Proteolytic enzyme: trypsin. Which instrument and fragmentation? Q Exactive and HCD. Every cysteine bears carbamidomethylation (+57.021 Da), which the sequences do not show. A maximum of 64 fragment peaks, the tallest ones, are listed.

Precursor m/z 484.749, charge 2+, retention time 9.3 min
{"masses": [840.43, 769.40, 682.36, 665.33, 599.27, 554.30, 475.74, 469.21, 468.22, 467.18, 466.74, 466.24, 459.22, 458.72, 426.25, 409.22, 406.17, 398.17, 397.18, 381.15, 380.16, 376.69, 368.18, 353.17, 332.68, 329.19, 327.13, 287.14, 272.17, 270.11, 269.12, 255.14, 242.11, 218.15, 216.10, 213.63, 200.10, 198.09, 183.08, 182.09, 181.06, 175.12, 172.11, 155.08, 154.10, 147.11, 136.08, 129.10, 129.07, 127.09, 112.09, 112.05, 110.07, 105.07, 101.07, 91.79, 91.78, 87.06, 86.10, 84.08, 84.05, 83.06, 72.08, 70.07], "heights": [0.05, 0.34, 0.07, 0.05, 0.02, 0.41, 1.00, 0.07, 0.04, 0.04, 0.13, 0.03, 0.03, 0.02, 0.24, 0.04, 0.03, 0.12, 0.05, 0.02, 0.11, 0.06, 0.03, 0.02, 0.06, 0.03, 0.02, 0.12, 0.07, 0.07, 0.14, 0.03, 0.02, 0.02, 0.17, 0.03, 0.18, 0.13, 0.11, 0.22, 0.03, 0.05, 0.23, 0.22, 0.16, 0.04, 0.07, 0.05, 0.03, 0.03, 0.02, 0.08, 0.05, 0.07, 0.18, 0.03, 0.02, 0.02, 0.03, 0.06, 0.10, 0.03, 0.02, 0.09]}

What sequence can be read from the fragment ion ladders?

Since the precursor at m/z 484.749 has charge 2+, its neutral mass is 967.483 Da.

Take water plus a proton (19.018) as the start and read the y series from the C-terminus:
y1 175.12: +156.10 = R
y2 272.17: +97.05 = P
y3 329.19: +57.02 = G
y4 426.25: +97.06 = P
y ion 554.30: +128.05 = perhaps Q, or A + G (order unknown)
y ion 682.36: +128.06 = Q
y ion 769.40: +87.04 = S
y ion 840.43: +71.03 = A
MH+ exceeds the last y ion by 128.06, corresponding to Q

Take a proton (1.007) as the start and read the b series from the N-terminus:
b2 200.10: +199.09 = perhaps A + Q (order unknown)
b3 287.14: +87.04 = S

Sequence with mass gaps: QASQ[gap 128.05]PGPR.

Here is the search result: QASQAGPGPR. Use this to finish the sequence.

128.05 = AG (calculated 128.059)
The peptide's calculated mass is 967.484 Da.

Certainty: confident
Labelled peaks: 175.12 -> y1, 272.17 -> y2, 329.19 -> y3, 426.25 -> y4, 554.30 -> y6, 682.36 -> y7, 769.40 -> y8, 840.43 -> y9, 200.10 -> b2, 287.14 -> b3, 255.14 -> y2-NH3, 409.22 -> y4-NH3, 466.24 -> y5-NH3, 665.33 -> y7-NH3, 376.69 -> y8-NH3^2, 182.09 -> b2-H2O, 183.08 -> b2-NH3, 269.12 -> b3-H2O, 270.11 -> b3-NH3, 397.18 -> b4-H2O, 398.17 -> b4-NH3, 468.22 -> b5-H2O, 469.21 -> b5-NH3, 101.07 -> a1, 172.11 -> a2, 475.74 -> precursor-H2O^2, 127.09 -> GP-CO internal, 129.07 -> AG internal, 155.08 -> GP internal, 198.09 -> SQ-H2O internal, 216.10 -> SQ internal, 70.07 -> immonium P, 84.05 -> immonium Q-NH3, 112.09 -> immonium R-NH3